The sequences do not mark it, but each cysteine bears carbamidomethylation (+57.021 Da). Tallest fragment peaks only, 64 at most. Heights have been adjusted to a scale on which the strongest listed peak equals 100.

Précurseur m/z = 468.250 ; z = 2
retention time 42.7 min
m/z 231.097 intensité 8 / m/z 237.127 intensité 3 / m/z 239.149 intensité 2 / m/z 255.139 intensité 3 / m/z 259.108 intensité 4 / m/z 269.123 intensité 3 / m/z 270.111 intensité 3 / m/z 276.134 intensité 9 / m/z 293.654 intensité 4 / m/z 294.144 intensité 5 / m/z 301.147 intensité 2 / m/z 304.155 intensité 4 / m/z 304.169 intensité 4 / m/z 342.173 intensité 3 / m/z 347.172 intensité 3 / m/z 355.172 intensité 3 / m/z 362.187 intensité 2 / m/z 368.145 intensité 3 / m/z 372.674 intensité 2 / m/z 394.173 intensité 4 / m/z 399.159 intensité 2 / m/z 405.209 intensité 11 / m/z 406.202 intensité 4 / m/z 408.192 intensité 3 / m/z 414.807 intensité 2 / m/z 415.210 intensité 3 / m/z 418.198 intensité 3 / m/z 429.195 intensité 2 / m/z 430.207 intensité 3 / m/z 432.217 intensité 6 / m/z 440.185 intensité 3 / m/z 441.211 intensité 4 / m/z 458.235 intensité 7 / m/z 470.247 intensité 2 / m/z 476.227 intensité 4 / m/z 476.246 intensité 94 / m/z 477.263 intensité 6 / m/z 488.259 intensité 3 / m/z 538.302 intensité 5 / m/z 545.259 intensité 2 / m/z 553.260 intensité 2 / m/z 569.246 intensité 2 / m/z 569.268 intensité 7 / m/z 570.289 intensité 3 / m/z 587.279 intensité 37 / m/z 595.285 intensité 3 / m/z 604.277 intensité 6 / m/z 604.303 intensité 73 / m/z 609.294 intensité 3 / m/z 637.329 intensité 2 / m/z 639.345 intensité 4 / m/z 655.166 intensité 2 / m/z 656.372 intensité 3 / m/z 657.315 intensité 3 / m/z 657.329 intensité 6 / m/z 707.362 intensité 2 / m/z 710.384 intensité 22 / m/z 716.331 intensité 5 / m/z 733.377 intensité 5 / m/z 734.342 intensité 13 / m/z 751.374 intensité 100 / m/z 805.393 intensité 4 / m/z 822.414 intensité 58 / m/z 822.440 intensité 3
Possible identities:
  LAFQATER (0.99)
Mods: none
Formula: C41H66N12O13
Backbone bonds with an ion: 5 of 7
From protein: Probable mitochondrial-processing peptidase subunit alpha (mas2, O94745)
Protein positions: 102-109
Organism: Schizosaccharomyces pombe
Observed mass: 934.485 Da
Fragment ions: 231.097 [internal-TE] | 276.134 [internal-FQ] | 293.654 [y5-H2O(2+)] | 294.144 [y5-NH3(2+)] | 347.172 [internal-AFQ] | 405.209 [y3] | 458.235 [y4-H2O] | 476.246 [y4] | 587.279 [y5-NH3] | 604.303 [y5] | 734.342 [y6-NH3] | 751.374 [y6] | 822.414 [y7]

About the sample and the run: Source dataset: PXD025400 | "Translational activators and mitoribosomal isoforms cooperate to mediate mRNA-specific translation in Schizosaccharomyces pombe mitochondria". The sample is from Schizosaccharomyces pombe 927. Sample details: material: mitochondria; extract: anti-cMyc immunoprecipitate. The peptides come from proteins digested with trypsin. The mass spectrometer used for acquisition was timsTOF Pro.